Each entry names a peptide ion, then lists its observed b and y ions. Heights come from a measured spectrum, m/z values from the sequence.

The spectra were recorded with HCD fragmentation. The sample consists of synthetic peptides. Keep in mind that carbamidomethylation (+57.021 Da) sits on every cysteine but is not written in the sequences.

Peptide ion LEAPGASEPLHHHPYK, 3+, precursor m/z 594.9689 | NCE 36
- 147.1128|160 y1
- 243.1339|1000 b2
- 310.1761|130 y2
- 314.1711|110 b3
- 407.2289|630 y3
- 409.7065|40 y6++
- 514.7748|130 y8++
- 544.2878|130 y4
- 622.8122|70 y10++
- 658.3307|80 y11++
- 681.3467|130 y5
- 686.8415|290 y12++
- 735.3679|340 y13++
- 770.8864|90 y14++
- 818.4056|100 y6
- 931.4897|10 y7
- 1028.5425|340 y8
- 1157.5851|10 y9
- 1244.6171|50 y10
- 1372.6757|40 y12

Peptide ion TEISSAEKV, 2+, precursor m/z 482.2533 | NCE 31
- 118.0863|30 y1
- 231.0975|1000 b2
- 246.1812|260 y2
- 344.1816|40 b3
- 375.2238|80 y3
- 446.2609|80 y4
- 533.2930|170 y5
- 620.3250|570 y6
- 733.4091|630 y7
- 862.4517|60 y8

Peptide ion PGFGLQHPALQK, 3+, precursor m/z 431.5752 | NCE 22
- 147.1128|158 y1
- 155.0815|211 b2
- 275.1714|26 y2
- 278.6763|316 y5++
- 302.1499|53 b3
- 347.2057|132 y6++
- 359.1714|26 b4
- 369.1901|421 b7++
- 388.2554|53 y3
- 411.2350|53 y7++
- 453.2350|132 b9++
- 459.2926|53 y4
- 467.7771|26 y8++
- 472.2554|79 b5
- 496.2878|316 y9++
- 509.7771|158 b10++
- 556.3453|631 y5
- 569.8220|474 y10++
- 573.8063|158 b11++
- 598.3328|1000 y11++
- 600.3140|211 b6
- 693.4042|79 y6
- 737.3729|105 b7